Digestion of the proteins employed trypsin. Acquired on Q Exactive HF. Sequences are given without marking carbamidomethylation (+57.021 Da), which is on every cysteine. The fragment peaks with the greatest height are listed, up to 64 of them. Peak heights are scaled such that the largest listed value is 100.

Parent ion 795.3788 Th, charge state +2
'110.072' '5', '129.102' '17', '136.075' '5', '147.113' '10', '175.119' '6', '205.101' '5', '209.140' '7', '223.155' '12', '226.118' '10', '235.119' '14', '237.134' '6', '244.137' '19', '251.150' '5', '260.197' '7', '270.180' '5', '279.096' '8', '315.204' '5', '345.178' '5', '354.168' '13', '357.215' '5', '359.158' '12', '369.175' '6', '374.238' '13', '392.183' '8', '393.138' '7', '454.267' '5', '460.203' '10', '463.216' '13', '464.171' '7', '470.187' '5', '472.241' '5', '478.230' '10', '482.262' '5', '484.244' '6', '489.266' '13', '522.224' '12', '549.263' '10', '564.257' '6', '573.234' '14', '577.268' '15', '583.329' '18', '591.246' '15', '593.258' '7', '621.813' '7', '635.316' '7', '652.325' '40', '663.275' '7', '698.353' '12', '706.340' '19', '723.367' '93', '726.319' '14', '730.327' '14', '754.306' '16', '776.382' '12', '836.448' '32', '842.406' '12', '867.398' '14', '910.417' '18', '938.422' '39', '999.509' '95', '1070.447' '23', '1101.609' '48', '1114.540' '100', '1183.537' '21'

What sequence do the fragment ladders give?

Precursor at m/z 795.3788 and 2+, hence neutral mass 1588.743 Da.

Series: y; read from: C-terminus; start: water plus a proton (19.018):
y1 147.113: +128.095 = K
y2 260.197: +113.084 = L/I
y3 374.238: +114.041 = N
y4 489.266: +115.028 = D
y5 652.325: +163.059 = Y
y6 723.367: +71.042 = A
y7 836.448: +113.081 = L/I
y8 999.509: +163.061 = Y
y9 1114.540: +115.031 = D
From the final y ion to the full peptide (MH+): 475.21 = a gap (residues unknown)

The b-ion series, read from the N-terminus, with a start of 1.007 (one proton):
b? 591.246: +590.239 = a gap (residues unknown)
b? 754.306: +163.060 = Y
b? 867.398: +113.092 = L/I
b? 938.422: +71.024 = A

These steps get as far as {475.21}DYLAYDNLK, leaving the gaps open. Mass does not tell L from I, so L stands for either.

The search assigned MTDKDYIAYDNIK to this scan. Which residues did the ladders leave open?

Gap 475.21 -> MTDK (475.210)
Whole peptide: calculated 1588.744 Da, measured 1588.743.

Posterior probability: 99%
Labelled peaks:
- 129.10: y1-18
- 136.08: imm. Y
- 147.11: y1
- 205.10: a2
- 260.20: y2
- 279.10: internal-DY
- 345.18: internal-TDK
- 357.22: y3-17
- 359.16: internal-DKD
- 374.24: y3
- 392.18: internal-DYI
- 393.14: internal-YDN
- 460.20: internal-TDKD
- 463.22: internal-DYIA
- 472.24: y4-17
- 489.27: y4
- 549.26: y9-17^2
- 573.23: b5-18
- 591.25: b5
- 621.81: y10^2
- 652.33: y5
- 706.34: y6-17
- 723.37: y6
- 754.31: b6
- 836.45: y7
- 867.40: b7
- 938.42: b8
- 999.51: y8
- 1114.54: y9